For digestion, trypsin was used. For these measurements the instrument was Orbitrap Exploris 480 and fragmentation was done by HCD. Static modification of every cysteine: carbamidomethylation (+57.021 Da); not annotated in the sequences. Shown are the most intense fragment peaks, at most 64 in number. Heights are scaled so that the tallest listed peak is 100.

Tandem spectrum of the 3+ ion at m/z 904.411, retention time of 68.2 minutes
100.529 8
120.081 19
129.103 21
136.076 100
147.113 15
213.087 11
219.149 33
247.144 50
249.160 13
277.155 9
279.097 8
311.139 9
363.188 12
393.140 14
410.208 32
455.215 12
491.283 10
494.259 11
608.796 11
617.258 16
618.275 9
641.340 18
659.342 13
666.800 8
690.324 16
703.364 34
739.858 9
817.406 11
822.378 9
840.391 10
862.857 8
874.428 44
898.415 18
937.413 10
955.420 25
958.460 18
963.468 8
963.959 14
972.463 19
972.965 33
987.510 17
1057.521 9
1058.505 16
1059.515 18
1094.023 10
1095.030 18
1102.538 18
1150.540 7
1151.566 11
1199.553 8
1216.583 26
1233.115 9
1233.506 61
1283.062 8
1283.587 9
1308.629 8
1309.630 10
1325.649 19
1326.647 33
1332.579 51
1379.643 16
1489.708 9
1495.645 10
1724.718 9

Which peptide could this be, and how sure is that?
EYDRIYDYDVYNDLGNPDKSEK
Conf.: almost certain

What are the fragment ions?
136.076 (immonium Y); 1233.506 (b(9)); 1332.579 (b(10)); 874.428 (y(8)); 703.364 (y(6)); 1216.583 (y(11)); 955.420 (b(7)); 129.103 (y(1)-H2O); 898.415 (prec-H2O^3+); 1102.538 (y(10)); 987.510 (y(9)); 1379.643 (y(12)); 690.324 (y(12)^2+); 617.258 (b(9)^2+); 147.113 (y(1)); 393.140 (YND internal); 249.160 (IY-CO internal); 363.188 (y(3)); 494.259 (y(9)^2+); 213.087 (PD internal); 817.406 (y(7)); 608.796 (y(11)^2+); 1495.645 (b(11)); 491.283 (y(4)); 840.391 (b(6)); 937.413 (b(7)-H2O); 739.858 (y(13)^2+); 277.155 (IY internal); 822.378 (b(6)-H2O); 1724.718 (b(13)); 279.097 (YD internal); 862.857 (b(13)^2+); 1283.062 (b(21)^2+); 1199.553 (y(11)-NH3)

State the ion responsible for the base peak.
At m/z 136.076 the ion is immonium Y, which denotes the immonium ion of tyrosine.

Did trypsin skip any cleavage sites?
2, C-terminal to R4 and K19.

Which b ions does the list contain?
b6, b7, b9, b10, b11, b13 and b21.